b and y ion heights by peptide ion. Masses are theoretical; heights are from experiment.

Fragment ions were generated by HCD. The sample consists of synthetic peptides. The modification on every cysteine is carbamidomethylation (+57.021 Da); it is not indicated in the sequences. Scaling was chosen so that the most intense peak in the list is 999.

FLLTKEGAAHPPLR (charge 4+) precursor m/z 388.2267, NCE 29
482.309, 999 y4
430.582, 554 y12³⁺
241.658, 520 y4²⁺
468.277, 495 y13³⁺
538.304, 410 y10²⁺
588.828, 398 y11²⁺
392.888, 365 y11³⁺
385.256, 314 y3
474.257, 274 y9²⁺
175.119, 208 y1
409.735, 200 y8²⁺
261.160, 174 b2
359.205, 165 y10³⁺
310.187, 99 y5²⁺
818.463, 96 y8
619.367, 85 y5
947.506, 76 y9
690.405, 59 y6
288.203, 43 y2

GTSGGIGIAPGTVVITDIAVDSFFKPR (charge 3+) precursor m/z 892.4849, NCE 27
981.538, 999 y18²⁺
1066.568, 843 y9
272.172, 770 y2
473.235, 758 b6
781.436, 596 y6
896.462, 570 y7
995.531, 540 y8
1017.057, 476 y19²⁺
643.341, 450 b8
714.378, 395 b9
1395.727, 375 y12
1068.568, 342 b13
400.267, 299 y3
1102.110, 255 y21²⁺
1179.652, 248 y10
1294.679, 209 y11
533.788, 204 y9²⁺
547.335, 185 y4
694.404, 180 y5
303.130, 167 b4
391.221, 167 y6²⁺
175.119, 165 y1
698.367, 158 y12²⁺
1496.796, 142 b17
590.330, 140 y10²⁺
1202.642, 124 b25²⁺
498.269, 119 y8²⁺
360.151, 118 b5
1280.721, 95 b15
1167.637, 93 b14
647.843, 89 y11²⁺
804.443, 84 y14²⁺
530.257, 78 b7
1508.811, 76 y13
448.735, 67 y7²⁺
159.076, 42 b2

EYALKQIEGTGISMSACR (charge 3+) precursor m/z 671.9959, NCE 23
711.291, 999 y6
493.219, 343 y4
624.259, 305 y5
881.397, 182 y8
1190.605, 136 b11
861.437, 134 y16²⁺
595.806, 127 b11²⁺
824.375, 109 y7
652.348, 100 b12²⁺
406.187, 91 y3
695.864, 81 b13²⁺
769.377, 75 y14²⁺
356.149, 61 y6²⁺
520.237, 60 y10²⁺
975.515, 60 b8
846.472, 56 b7
335.150, 36 y2
1039.466, 33 y10
825.919, 32 y15²⁺
293.113, 25 b2
1032.536, 24 b9
412.691, 24 y7²⁺
175.119, 23 y1
247.113, 18 y4²⁺

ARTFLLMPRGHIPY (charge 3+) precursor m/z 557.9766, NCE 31
279.134, 999 y2
697.398, 579 b12²⁺
640.856, 417 b11²⁺
182.081, 49 y1
702.430, 22 b6
543.816, 17 b9²⁺
392.218, 17 y3
589.346, 17 b5
839.452, 15 y7
572.326, 15 b10²⁺
228.146, 10 b2
833.470, 8 b7
476.262, 6 b4
329.193, 3 b3
351.719, 2 b6²⁺
970.493, 2 y8
1086.624, 2 b9
1143.646, 1 b10

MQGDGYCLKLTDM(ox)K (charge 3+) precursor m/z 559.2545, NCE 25
708.828, 999 y12²⁺
260.106, 222 b2
772.858, 208 y13²⁺
294.148, 152 y2
622.804, 96 y10²⁺
623.307, 92 y5
691.808, 50 b12²⁺
680.318, 34 y11²⁺
510.223, 28 y4
512.762, 23 y8²⁺
147.113, 21 y1
317.128, 17 b3
751.402, 16 y6
594.294, 16 y9²⁺
409.175, 10 y3
376.205, 10 y6²⁺
1024.517, 8 y8
432.155, 8 b4
925.354, 5 b8
432.747, 4 y7²⁺
583.770, 4 b10²⁺
312.157, 4 y5²⁺
652.240, 4 b6
864.486, 4 y7
634.294, 3 b11²⁺